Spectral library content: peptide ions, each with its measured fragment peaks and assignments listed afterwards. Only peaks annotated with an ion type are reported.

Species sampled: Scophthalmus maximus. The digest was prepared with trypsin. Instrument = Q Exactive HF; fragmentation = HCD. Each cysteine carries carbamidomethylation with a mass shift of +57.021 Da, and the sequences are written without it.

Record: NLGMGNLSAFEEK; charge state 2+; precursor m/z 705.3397
<pre>
120.0810,7 = F immonium
129.1020,8 = y1-H2O
130.0860,4 = y1-NH3
147.1128,8 = y1
200.1394,100 = a2
211.1086,5 = b2-NH3
228.1344,57 = b2
258.1439,4 = y2-H2O
268.1289,3 = b3-NH3
276.1562,7 = y2
285.1562,32 = b3
387.1862,3 = y3-H2O
405.1995,7 = y3
456.1898,3 = b5-NH3
488.7430,10 = y9-H2O^2
552.2686,12 = y4
623.3017,13 = y5
683.3218,3 = b7-NH3
710.3345,30 = y6
823.4213,12 = y7
937.4636,9 = y8
976.4778,39 = y9-H2O
994.4833,49 = y9
1125.5231,18 = y10
1182.5461,83 = y11
</pre>
Certainty: secure